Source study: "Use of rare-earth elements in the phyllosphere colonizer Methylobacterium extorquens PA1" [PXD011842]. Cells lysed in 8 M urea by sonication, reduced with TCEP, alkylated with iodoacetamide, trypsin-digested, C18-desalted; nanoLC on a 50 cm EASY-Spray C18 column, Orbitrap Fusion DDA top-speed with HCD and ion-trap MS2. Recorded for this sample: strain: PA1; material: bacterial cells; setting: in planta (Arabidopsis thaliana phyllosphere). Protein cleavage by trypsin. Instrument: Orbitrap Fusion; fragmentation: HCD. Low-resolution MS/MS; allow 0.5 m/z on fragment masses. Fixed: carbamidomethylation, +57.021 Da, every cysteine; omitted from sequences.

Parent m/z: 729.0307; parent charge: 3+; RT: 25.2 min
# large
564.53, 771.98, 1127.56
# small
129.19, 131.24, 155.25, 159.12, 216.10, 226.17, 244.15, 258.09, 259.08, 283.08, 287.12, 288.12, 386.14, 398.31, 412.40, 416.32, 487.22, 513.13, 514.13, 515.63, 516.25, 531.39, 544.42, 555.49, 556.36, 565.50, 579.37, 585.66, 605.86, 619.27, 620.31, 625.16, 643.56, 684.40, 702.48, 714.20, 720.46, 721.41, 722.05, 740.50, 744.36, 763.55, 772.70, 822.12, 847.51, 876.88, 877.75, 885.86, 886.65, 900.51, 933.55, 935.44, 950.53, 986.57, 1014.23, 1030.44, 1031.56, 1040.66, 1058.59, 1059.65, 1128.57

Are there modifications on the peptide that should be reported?
The answer is no.

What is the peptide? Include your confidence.
* SAGAEQVTGKEPPGGVTSSNSPK | 0.99

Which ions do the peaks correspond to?
244.15 -> y2 | 619.27 -> y6 | 720.46 -> y7 | 933.55 -> y10 | 1030.44 -> y11 | 1127.56 -> y12 | 564.53 -> y12^2+ | 721.41 -> y15^2+ | 771.98 -> y16^2+ | 885.86 -> y18^2+ | 1014.23 -> y21^2+ | 159.12 -> b2 | 216.10 -> b3 | 287.12 -> b4 | 416.32 -> b5 | 544.42 -> b6 | 643.56 -> b7 | 744.36 -> b8 | 1058.59 -> b11 | 129.19 -> y1-H2O | 226.17 -> y2-H2O | 702.48 -> y7-H2O | 398.31 -> b5-H2O | 131.24 -> a2 | 1031.56 -> y11 isotope | 1059.65 -> b11 isotope | 1128.57 -> y12 isotope

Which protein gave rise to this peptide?
Uncharacterized protein (BK022_10110, A0A1S1P6R5), residues 38 to 60 (shared; other genes: 1).

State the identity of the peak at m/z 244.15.
The signal at m/z 244.15 is annotated y2: the last 2 residues (PK), charge 1+.

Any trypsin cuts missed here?
The enzyme failed to cut after K10, giving a count of 1.